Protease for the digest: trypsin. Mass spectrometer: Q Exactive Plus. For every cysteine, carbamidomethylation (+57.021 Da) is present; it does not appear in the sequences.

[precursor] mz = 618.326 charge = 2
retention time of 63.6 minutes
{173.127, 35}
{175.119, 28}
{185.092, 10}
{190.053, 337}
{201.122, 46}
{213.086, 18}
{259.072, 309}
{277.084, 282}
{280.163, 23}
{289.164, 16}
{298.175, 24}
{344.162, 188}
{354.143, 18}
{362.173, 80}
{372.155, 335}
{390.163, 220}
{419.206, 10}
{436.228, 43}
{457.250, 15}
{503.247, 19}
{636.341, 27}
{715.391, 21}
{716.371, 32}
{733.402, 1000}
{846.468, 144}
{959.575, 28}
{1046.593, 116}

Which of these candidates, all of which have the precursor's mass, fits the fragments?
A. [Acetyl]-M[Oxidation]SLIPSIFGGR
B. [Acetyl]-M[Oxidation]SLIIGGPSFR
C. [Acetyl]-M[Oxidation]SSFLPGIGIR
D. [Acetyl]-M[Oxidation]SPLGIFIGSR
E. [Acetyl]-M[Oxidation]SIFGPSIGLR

It is A, [Acetyl]-M[Oxidation]SLIPSIFGGR.

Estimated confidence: very strong
Fragment annotation:
ion	m/z
internal SL-CO	173.127
y1	175.119
internal PS	185.092
b1	190.053
internal SL	201.122
b2-CH4SO	213.086
b2-H2O	259.072
b2	277.084
internal IPS-H2O	280.163
y3	289.164
internal IPS	298.175
a3	362.173
b3-H2O	372.155
b3	390.163
y4-NH3	419.206
y4	436.228
b4	503.247
y6	636.341
y7-H2O	715.391
y7-NH3	716.371
y7	733.402
y8	846.468
y9	959.575
y10	1046.593